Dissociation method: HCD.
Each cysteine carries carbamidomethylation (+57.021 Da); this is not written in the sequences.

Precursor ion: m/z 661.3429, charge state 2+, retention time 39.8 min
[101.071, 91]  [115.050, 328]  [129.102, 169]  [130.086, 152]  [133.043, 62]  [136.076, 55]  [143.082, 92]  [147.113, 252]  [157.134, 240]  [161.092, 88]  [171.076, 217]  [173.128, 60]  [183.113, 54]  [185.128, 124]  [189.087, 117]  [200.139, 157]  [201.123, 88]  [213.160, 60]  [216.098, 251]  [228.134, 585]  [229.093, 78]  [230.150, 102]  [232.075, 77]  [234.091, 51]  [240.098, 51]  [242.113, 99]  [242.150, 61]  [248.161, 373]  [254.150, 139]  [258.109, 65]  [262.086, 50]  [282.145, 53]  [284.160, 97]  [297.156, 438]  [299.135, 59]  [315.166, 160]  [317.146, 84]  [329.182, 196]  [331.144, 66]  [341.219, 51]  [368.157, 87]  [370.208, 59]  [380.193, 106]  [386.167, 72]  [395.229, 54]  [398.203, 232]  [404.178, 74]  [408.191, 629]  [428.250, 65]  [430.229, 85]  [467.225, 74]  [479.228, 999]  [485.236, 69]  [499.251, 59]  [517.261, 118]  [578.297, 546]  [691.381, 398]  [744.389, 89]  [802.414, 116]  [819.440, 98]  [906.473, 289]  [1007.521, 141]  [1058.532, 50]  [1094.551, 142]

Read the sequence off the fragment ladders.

At charge 2+, a precursor m/z of 661.3429 gives a neutral mass of 1320.671 Da.

Stepping through the y ions from the C-terminus, beginning from water plus a proton (19.018):
y1 147.113: +128.095 = K
y2 248.161: +101.048 = T
y3 408.191: +160.030 = C(+57.02)
y4 479.228: +71.037 = A
y5 578.297: +99.069 = V
y6 691.381: +113.084 = L/I
y7 819.440: +128.059 = Q
y8 906.473: +87.033 = S
y9 1007.521: +101.048 = T
y10 1094.551: +87.030 = S
Interval from the last y ion to the full peptide (MH+): 227.13 = a mass that would fit A + R, or L/I + N, or Q + V

In the b series, reading runs from the N-terminus and begins at a proton (1.007):
b(n) 115.050: +114.043 = a mass that would fit N, or G + G
b(n) 228.134: +113.084 = L/I
b(n) 315.166: +87.032 = S
b(n) 744.389: +429.223 = an unresolved gap

Sequence with mass gaps: [114.043]LSTSQLVACTK. L stands for leucine or isoleucine, which have the same mass.

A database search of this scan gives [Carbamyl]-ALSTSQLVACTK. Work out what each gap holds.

[Carbamyl]-A weighs 114.043, for the gap of 114.043.
Its calculated mass is 1320.671 Da, and the precursor gives 1320.671.

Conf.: near certain, 99%
Identified fragments: 147.11 [y1+] | 248.16 [y2+] | 408.19 [y3+] | 479.23 [y4+] | 578.30 [y5+] | 691.38 [y6+] | 819.44 [y7+] | 906.47 [y8+] | 1007.52 [y9+] | 1094.55 [y10+] | 115.05 [b1+] | 228.13 [b2+] | 315.17 [b3+] | 744.39 [b7+] | 129.10 [y1-H2O+] | 130.09 [y1-NH3+] | 230.15 [y2-H2O+] | 802.41 [y7-NH3+] | 297.16 [b3-H2O+] | 398.20 [b4-H2O+] | 485.24 [b5-H2O+] | 200.14 [a2+] | 161.09 [internal ST-CO] | 171.08 [internal ST-H2O] | 173.13 [internal LS-CO] | 183.11 [internal LS-H2O] | 189.09 [internal ST] | 201.12 [internal LS] | 213.16 [internal LV] | 216.10 [internal SQ] | 232.08 [internal AC] | 234.09 [internal CT-CO] | 242.15 [internal QL] | 262.09 [internal CT] | 299.14 [internal TSQ-H2O] | 317.15 [internal TSQ] | 329.18 [internal SQL] | 331.14 [internal VAC] | 341.22 [internal QLV] | 404.18 [internal STSQ] | 428.25 [internal SQLV] | 430.23 [internal TSQL] | 101.07 [imm(Q)] | 133.04 [imm(C(cam))]